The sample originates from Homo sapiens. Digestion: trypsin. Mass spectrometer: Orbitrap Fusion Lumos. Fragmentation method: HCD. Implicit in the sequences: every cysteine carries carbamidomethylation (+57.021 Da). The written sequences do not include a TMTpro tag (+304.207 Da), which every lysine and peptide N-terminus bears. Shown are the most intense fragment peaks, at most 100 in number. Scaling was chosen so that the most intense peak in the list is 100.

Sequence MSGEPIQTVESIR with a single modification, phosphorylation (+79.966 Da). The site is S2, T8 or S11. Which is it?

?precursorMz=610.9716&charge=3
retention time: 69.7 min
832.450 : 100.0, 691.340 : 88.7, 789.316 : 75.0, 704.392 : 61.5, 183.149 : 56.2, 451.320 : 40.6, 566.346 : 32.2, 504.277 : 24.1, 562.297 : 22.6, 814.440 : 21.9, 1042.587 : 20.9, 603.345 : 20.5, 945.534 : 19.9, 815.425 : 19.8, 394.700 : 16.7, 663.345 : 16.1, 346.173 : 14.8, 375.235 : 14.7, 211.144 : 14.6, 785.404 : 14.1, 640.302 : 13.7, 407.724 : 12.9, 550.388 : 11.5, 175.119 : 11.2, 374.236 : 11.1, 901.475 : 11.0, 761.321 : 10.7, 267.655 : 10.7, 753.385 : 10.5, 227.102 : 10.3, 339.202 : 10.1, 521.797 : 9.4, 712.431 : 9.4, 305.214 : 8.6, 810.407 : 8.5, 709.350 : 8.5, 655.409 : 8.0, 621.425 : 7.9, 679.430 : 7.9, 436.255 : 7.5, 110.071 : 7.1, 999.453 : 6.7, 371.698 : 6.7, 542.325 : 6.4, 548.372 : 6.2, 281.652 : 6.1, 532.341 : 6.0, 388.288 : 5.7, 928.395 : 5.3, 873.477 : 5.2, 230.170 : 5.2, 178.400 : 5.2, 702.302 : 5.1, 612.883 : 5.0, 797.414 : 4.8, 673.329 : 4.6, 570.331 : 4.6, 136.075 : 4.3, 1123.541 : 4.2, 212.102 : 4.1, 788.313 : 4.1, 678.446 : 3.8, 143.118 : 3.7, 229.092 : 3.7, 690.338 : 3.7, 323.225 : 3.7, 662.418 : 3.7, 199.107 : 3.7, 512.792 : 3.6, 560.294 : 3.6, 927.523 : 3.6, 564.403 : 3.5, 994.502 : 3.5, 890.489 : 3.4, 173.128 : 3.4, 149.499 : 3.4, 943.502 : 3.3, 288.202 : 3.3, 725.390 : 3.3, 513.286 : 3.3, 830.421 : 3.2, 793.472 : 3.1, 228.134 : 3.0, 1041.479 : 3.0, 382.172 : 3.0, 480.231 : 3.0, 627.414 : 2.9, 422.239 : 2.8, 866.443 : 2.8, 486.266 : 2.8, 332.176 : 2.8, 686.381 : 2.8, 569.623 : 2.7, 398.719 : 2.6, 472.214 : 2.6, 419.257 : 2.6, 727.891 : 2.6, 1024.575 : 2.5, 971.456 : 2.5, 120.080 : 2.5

The assignment to S2 agrees with y6 at 704.392, b4 at 789.316 and y7 at 832.450, while the assignment to T8 does not. The modification must be on S2, not on S11, to fit y6 at 704.392, b4 at 789.316 and y7 at 832.450. MS(+79.97)GEPIQTVESIR, with S2 as the site.

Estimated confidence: 99%
Matched peaks:
- y1, 175.119
- y2, 288.202
- y3, 375.235
- y4, 504.277
- y5, 603.345
- y6, 704.392
- y7, 832.450
- y8, 945.534
- y9, 1042.587
- y9 2+, 521.797
- b1, 436.255
- b4, 789.316
- b6, 999.453
- y4-H2O, 486.266
- y6-H2O, 686.381
- y7-H2O, 814.440
- y7-NH3, 815.425
- y7-H2O 2+, 407.724
- y8-H2O, 927.523
- y9-H2O, 1024.575
- y9-H2O 2+, 512.792
- y9-NH3 2+, 513.286
- b3-H3PO4, 562.297
- b4-H3PO4, 691.340
- b6-H3PO4, 901.475
- a4, 761.321
- a6, 971.456
- internal-PI-CO, 183.149
- internal-EP-CO, 199.107
- internal-PI, 211.144
- internal-EP, 227.102
- internal-PIQ, 339.202
- tag ion, 305.214